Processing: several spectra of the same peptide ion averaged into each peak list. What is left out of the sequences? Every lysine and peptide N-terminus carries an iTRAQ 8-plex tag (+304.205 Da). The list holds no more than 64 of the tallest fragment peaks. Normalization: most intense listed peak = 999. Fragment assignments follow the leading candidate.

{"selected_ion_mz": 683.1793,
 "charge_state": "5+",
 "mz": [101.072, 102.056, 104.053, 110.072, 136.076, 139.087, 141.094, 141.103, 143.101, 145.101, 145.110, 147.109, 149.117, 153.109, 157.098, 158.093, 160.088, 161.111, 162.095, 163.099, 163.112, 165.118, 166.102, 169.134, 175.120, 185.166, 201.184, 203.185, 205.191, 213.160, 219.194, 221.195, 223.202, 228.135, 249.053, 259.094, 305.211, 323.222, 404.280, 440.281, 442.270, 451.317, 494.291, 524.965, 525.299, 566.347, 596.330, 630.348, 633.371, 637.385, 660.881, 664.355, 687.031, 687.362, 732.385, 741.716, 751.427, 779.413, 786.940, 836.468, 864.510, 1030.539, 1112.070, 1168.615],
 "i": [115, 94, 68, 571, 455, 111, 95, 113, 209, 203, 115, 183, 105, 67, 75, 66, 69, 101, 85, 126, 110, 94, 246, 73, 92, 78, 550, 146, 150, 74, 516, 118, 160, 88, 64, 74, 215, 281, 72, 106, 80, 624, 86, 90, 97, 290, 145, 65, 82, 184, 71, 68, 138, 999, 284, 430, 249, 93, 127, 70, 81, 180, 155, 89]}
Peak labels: y1 +K at 451.317, y2 +D at 566.347, y3 +A at 637.385, y4 +N at 751.427, y5 +L at 864.510, b1 +H at 442.270, b8²⁺ at 786.940, b8³⁺ at 524.965, b9²⁺ +V at 836.468, b10³⁺ +D at 596.330, b13²⁺ +TGD at 1030.539, b13³⁺ at 687.362, b14²⁺ +Y at 1112.070, b14³⁺ at 741.716, b15²⁺ +I at 1168.615, b15³⁺ at 779.413, b6-H2O²⁺ at 660.881, int(IV-CO) at 185.166, int(IV) at 213.160, int(LN) at 228.135, int(IVLN) at 440.281, immonium E at 102.056, immonium H at 110.072, immonium Y at 136.076, tag ion at 305.211, b8³⁺ isotope at 525.299
Putative peptide: HKAEYTPHVDTGDYIIVLNADK (near certain, 99%)
PTMs: only the fixed ones | Share of listed intensity explained: 52% | Cleavages seen: 12 of 21 | From protein: Large ribosomal subunit protein uL13 (rplM, P0AA10) | Protein's organism: Escherichia coli | Residues the ladder does not order: K2-H8, T11-D13, I16-V17

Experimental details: The sample was prepared from Escherichia coli. The fragmentation method was HCD.